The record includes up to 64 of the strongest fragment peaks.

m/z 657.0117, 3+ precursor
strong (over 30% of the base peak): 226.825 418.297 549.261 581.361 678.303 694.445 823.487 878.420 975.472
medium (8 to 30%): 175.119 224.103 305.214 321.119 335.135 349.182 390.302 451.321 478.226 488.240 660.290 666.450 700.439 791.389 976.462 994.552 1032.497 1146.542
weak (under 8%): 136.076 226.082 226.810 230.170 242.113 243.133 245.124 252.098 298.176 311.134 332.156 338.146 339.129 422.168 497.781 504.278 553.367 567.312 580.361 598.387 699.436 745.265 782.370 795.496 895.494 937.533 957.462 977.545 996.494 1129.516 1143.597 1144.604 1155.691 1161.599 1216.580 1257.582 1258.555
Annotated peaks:
175.119: y1
349.182: y3
478.226: y4
549.261: y5
678.303: y6
791.389: y7
878.420: y8
975.472: y9
488.240: y9++
1032.497: y10
1146.542: y11
418.297: b1
581.361: b2
694.445: b3
823.487: b4
937.533: b5
994.552: b6
245.124: y2-NH3
332.156: y3-NH3
660.290: y6-H2O
957.462: y9-H2O
1129.516: y11-NH3
1258.555: y12-NH3
1161.599: b8-NH3
390.302: a1
553.367: a2
666.450: a3
795.496: a4
224.103: internal-GPS-H2O
242.113: internal-GPS
243.133: internal-IE
298.176: internal-PSI
136.076: imm Y
305.214: tag ion
Best match: [+304.2071]-IYIENGPSIEAESSR (firm)
Elemental formula: C79[13C]7H138N20[15N]2O30
Calculated monoisotopic mass: 1968.0125 Da
Error: +0.4 ppm
Explained intensity: 79%
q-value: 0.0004
From protein: Uncharacterized protein (Bd0454, Q6MQL1)
Residues: 148-162
Precursor neutral mass: 1968.013 Da

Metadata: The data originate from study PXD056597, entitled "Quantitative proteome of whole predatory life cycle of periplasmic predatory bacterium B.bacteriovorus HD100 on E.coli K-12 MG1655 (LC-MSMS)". Sampled organism(s): Bdellovibrio bacteriovorus HD100. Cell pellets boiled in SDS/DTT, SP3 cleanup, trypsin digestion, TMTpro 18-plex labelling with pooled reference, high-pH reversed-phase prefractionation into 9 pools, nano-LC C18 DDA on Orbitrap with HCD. Sample details: strain: HD100 and K-12 MG1655; material: cell pellet; genotype: wild type; medium: Ca/HEPES buffer. The protease here was trypsin. Source instrument: Orbitrap Fusion Lumos.